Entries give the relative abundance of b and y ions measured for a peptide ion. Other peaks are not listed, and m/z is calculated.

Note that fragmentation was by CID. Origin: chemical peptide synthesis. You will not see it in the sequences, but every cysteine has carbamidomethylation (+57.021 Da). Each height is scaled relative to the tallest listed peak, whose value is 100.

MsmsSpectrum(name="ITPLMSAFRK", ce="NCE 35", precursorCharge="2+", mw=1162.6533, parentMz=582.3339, peak_list={
    215.139: (2, "b2"),
    426.742: (1, "y7(2+)"),
    450.282: (1, "y3"),
    475.268: (100, "y8(2+)"),
    521.319: (2, "y4"),
    525.792: (7, "y9(2+)"),
    556.316: (2, "b5"),
    608.352: (5, "y5"),
    739.392: (7, "y6"),
    852.476: (1, "y7"),
    949.529: (13, "y8"),
    1017.555: (1, "b9")
})

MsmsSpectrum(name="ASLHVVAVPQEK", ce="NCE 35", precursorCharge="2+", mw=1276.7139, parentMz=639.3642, peak_list={
    276.155: (4, "y2"),
    336.190: (2, "y6(2+)"),
    385.724: (1, "y7(2+)"),
    409.219: (24, "b4"),
    435.258: (1, "y8(2+)"),
    437.761: (1, "b9(2+)"),
    501.267: (92, "y4"),
    503.788: (45, "y9(2+)"),
    508.288: (59, "b5"),
    560.330: (11, "y10(2+)"),
    566.311: (5, "b11(2+)"),
    600.335: (22, "y5"),
    607.356: (27, "b6"),
    671.372: (34, "y6"),
    678.393: (22, "b7"),
    770.441: (100, "y7"),
    777.462: (62, "b8"),
    869.509: (43, "y8"),
    1002.573: (2, "b10"),
    1006.568: (6, "y9"),
    1131.616: (4, "b11")
})

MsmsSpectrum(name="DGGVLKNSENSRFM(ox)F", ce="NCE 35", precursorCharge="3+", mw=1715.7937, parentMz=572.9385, peak_list={
    166.086: (3, "y1"),
    173.056: (2, "b2"),
    230.077: (8, "b3"),
    313.122: (3, "y2"),
    329.146: (15, "b4"),
    386.203: (1, "b8(2+)"),
    409.187: (8, "y6(2+)"),
    442.230: (11, "b5"),
    450.725: (8, "b9(2+)"),
    460.190: (7, "y3"),
    473.708: (3, "y7(2+)"),
    507.746: (7, "b10(2+)"),
    517.224: (3, "y8(2+)"),
    551.262: (40, "b11(2+)"),
    616.291: (4, "y4"),
    629.313: (10, "b12(2+)"),
    638.293: (13, "y10(2+)"),
    684.367: (2, "b7"),
    694.835: (100, "y11(2+)"),
    703.323: (22, "y5"),
    744.369: (8, "y12(2+)"),
    771.400: (2, "b8"),
    772.880: (6, "y13(2+)"),
    776.365: (68, "b14(2+)"),
    817.366: (22, "y6"),
    900.442: (3, "b9"),
    946.409: (1, "y7")
})

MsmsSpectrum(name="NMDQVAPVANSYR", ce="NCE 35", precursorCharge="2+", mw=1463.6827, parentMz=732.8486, peak_list={
    246.091: (3, "b2"),
    338.182: (2, "y2"),
    361.118: (3, "b3"),
    425.214: (5, "y3"),
    489.176: (8, "b4"),
    539.257: (7, "y4"),
    552.793: (3, "y10(2+)"),
    588.245: (45, "b5"),
    610.294: (14, "y5"),
    659.282: (43, "b6"),
    675.827: (2, "y12(2+)"),
    709.363: (2, "y6"),
    806.416: (100, "y7"),
    855.403: (6, "b8"),
    877.453: (88, "y8"),
    926.440: (4, "b9"),
    976.521: (18, "y9"),
    1040.483: (3, "b10"),
    1104.580: (8, "y10"),
    1127.515: (2, "b11"),
    1219.607: (10, "y11"),
    1290.578: (1, "b12")
})

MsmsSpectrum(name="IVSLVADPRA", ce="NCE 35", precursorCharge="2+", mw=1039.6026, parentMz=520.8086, peak_list={
    213.160: (16, "b2"),
    300.192: (7, "b3"),
    314.674: (2, "y6(2+)"),
    343.209: (100, "y3"),
    371.216: (2, "y7(2+)"),
    413.276: (18, "b4"),
    414.732: (14, "y8(2+)"),
    458.236: (28, "y4"),
    464.267: (7, "y9(2+)"),
    476.285: (10, "b9(2+)"),
    512.344: (51, "b5"),
    529.273: (34, "y5"),
    583.381: (21, "b6"),
    628.341: (43, "y6"),
    698.408: (43, "b7"),
    741.425: (9, "y7"),
    795.461: (5, "b8"),
    828.457: (65, "y8"),
    927.526: (2, "y9")
})

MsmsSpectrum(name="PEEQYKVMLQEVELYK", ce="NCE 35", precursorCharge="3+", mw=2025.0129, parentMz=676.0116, peak_list={
    227.103: (7, "b2"),
    276.655: (2, "y4(2+)"),
    310.176: (6, "y2"),
    326.189: (2, "y5(2+)"),
    356.145: (7, "b3"),
    388.185: (6, "b6(2+)"),
    423.260: (9, "y3"),
    437.719: (5, "b7(2+)"),
    484.204: (9, "b4"),
    503.239: (8, "b8(2+)"),
    511.282: (5, "y8(2+)"),
    552.303: (13, "y4"),
    559.781: (4, "b9(2+)"),
    576.802: (8, "y9(2+)"),
    623.810: (8, "b10(2+)"),
    626.336: (7, "y10(2+)"),
    647.267: (100, "b5"),
    651.371: (24, "y5"),
    688.332: (5, "b11(2+)"),
    690.384: (5, "y11(2+)"),
    737.866: (4, "b12(2+)"),
    771.915: (10, "y12(2+)"),
    775.362: (13, "b6"),
    780.414: (23, "y6"),
    802.387: (10, "b13(2+)"),
    835.945: (10, "y13(2+)"),
    858.929: (6, "b14(2+)"),
    874.430: (8, "b7"),
    900.466: (68, "y14(2+)"),
    908.472: (23, "y7"),
    940.461: (5, "b15(2+)"),
    964.987: (15, "y15(2+)"),
    1005.471: (7, "b8"),
    1021.556: (17, "y8"),
    1118.555: (5, "b9"),
    1152.597: (9, "y9"),
    1251.665: (6, "y10")
})

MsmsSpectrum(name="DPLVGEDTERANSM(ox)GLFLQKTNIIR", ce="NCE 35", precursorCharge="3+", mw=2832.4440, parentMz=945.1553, peak_list={
    308.692: (2, "y5(2+)"),
    326.171: (9, "b3"),
    425.239: (4, "b4"),
    515.330: (2, "y4"),
    566.846: (4, "y9(2+)"),
    611.304: (2, "b6"),
    616.378: (13, "y5"),
    726.330: (2, "b7"),
    744.473: (11, "y6"),
    794.849: (2, "b15(2+)"),
    851.391: (4, "b16(2+)"),
    872.531: (15, "y7"),
    924.925: (100, "b17(2+)"),
    985.615: (11, "y8"),
    1004.044: (2, "y17(2+)"),
    1054.568: (15, "y18(2+)"),
    1112.522: (13, "b10"),
    1132.684: (13, "y9"),
    1176.602: (6, "y20(2+)"),
    1183.559: (2, "b11"),
    1205.113: (81, "y21(2+)"),
    1245.768: (4, "y10"),
    1254.647: (32, "y22(2+)"),
    1273.631: (2, "b23(2+)"),
    1297.602: (4, "b12"),
    1302.789: (4, "y11"),
    1311.189: (4, "y23(2+)")
})

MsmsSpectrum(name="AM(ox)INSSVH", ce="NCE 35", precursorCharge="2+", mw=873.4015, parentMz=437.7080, peak_list={
    156.077: (6, "y1"),
    219.080: (52, "b2"),
    255.145: (2, "y2"),
    332.164: (19, "b3"),
    342.177: (6, "y3"),
    402.189: (21, "y7(2+)"),
    429.209: (59, "y4"),
    446.207: (3, "b4"),
    533.239: (14, "b5"),
    543.252: (45, "y5"),
    656.336: (100, "y6"),
    719.339: (2, "b7")
})

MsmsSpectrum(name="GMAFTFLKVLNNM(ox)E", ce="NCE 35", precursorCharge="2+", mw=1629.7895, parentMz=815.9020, peak_list={
    295.096: (9, "y2"),
    407.175: (3, "b4"),
    409.139: (12, "y3"),
    432.218: (2, "y7(2+)"),
    488.760: (7, "y8(2+)"),
    508.222: (4, "b5"),
    523.182: (57, "y4"),
    611.836: (5, "b11(2+)"),
    612.818: (2, "y10(2+)"),
    636.266: (20, "y5"),
    655.291: (6, "b6"),
    668.858: (7, "b12(2+)"),
    686.352: (14, "y11(2+)"),
    721.871: (5, "y12(2+)"),
    735.334: (23, "y6"),
    742.375: (45, "b13(2+)"),
    768.375: (17, "b7"),
    787.391: (4, "y13(2+)"),
    863.429: (24, "y7"),
    896.470: (10, "b8"),
    976.513: (15, "y8"),
    995.538: (25, "b9"),
    1108.622: (100, "b10"),
    1123.582: (10, "y9"),
    1222.665: (16, "b11"),
    1224.629: (13, "y10"),
    1336.708: (5, "b12"),
    1371.698: (2, "y11")
})

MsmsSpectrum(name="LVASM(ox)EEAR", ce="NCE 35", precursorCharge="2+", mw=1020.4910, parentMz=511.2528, peak_list={
    175.119: (3, "y1"),
    213.160: (26, "b2"),
    246.156: (6, "y2"),
    284.197: (6, "b3"),
    326.142: (2, "y5(2+)"),
    369.658: (2, "y6(2+)"),
    371.229: (2, "b4"),
    375.199: (3, "y3"),
    405.177: (29, "y7(2+)"),
    454.711: (7, "y8(2+)"),
    504.241: (7, "y4"),
    647.307: (2, "b6"),
    651.277: (7, "y5"),
    738.309: (21, "y6"),
    776.349: (3, "b7"),
    809.346: (100, "y7"),
    847.387: (2, "b8"),
    908.414: (1, "y8")
})

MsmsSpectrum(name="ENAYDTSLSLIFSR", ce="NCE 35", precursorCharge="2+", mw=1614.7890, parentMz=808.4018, peak_list={
    262.151: (10, "y2"),
    315.130: (7, "b3"),
    409.219: (83, "y3"),
    478.193: (10, "b4"),
    522.303: (60, "y4"),
    593.220: (10, "b5"),
    635.388: (33, "y5"),
    686.859: (3, "y12(2+)"),
    694.268: (10, "b6"),
    722.420: (100, "y6"),
    781.300: (17, "b7"),
    835.504: (37, "y7"),
    894.384: (20, "b8"),
    922.536: (57, "y8"),
    981.416: (7, "b9"),
    1023.583: (50, "y9"),
    1094.500: (10, "b10"),
    1138.610: (67, "y10"),
    1207.584: (37, "b11"),
    1301.674: (33, "y11"),
    1354.652: (10, "b12"),
    1372.711: (17, "y12")
})

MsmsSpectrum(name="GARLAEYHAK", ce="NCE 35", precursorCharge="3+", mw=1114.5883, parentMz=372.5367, peak_list={
    129.066: (12, "b2"),
    147.113: (5, "y1"),
    178.108: (9, "y3(2+)"),
    218.150: (16, "y2"),
    235.148: (9, "b5(2+)"),
    259.640: (100, "y4(2+)"),
    285.167: (26, "b3"),
    299.669: (9, "b6(2+)"),
    324.161: (7, "y5(2+)"),
    355.209: (66, "y3"),
    359.680: (3, "y6(2+)"),
    381.201: (4, "b7(2+)"),
    398.251: (10, "b4"),
    416.222: (4, "y7(2+)"),
    449.730: (29, "b8(2+)"),
    469.288: (33, "b5"),
    485.249: (40, "b9(2+)"),
    494.272: (51, "y8(2+)"),
    518.272: (48, "y4"),
    529.791: (5, "y9(2+)"),
    598.331: (58, "b6"),
    647.315: (23, "y5"),
    718.352: (3, "y6"),
    761.394: (9, "b7")
})